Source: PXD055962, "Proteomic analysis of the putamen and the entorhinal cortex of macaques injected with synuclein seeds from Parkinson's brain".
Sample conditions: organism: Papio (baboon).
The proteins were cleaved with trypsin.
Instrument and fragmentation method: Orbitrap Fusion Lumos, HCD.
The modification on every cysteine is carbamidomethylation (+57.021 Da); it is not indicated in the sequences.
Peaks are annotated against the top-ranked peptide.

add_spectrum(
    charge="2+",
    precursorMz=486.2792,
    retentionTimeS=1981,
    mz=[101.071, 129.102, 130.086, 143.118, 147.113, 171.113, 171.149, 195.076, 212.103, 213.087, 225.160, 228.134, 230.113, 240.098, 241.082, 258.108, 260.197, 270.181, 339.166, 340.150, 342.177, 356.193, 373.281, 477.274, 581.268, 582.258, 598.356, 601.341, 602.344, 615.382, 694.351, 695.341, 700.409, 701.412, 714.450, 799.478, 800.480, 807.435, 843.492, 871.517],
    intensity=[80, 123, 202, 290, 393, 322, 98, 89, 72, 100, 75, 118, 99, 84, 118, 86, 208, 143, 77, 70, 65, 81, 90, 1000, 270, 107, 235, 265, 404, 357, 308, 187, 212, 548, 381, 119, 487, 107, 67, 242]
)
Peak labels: 101.071 a1; 129.102 y1-H2O; 130.086 y1-NH3; 147.113 y1; 228.134 internal-VQ; 230.113 a2; 240.098 b2-H2O; 241.082 b2-NH3; 258.108 b2; 260.197 y2; 339.166 b3-H2O; 340.150 b3-NH3; 342.177 internal-VQN; 356.193 internal-QNL; 373.281 y3; 477.274 precursor-H2O(2+); 581.268 b5-H2O; 582.258 b5-NH3; 598.356 y5-NH3; 615.382 y5; 694.351 b6-H2O; 695.341 b6-NH3; 714.450 y6; 807.435 b7-H2O; 843.492 y7
Shortlist: {"QEVQNLIK": "almost certain, 99%"}
Modified residues: none
Theoretical neutral mass: 970.5447 Da
Observed mass: 970.544 Da
Order not shown by the fragments: Q4-N5
Probable second peptide in the scan: VAVVNQIAR (2+), giving 171.113 b2; 270.181 b3; 601.341 y5; 700.409 y6; 799.478 y7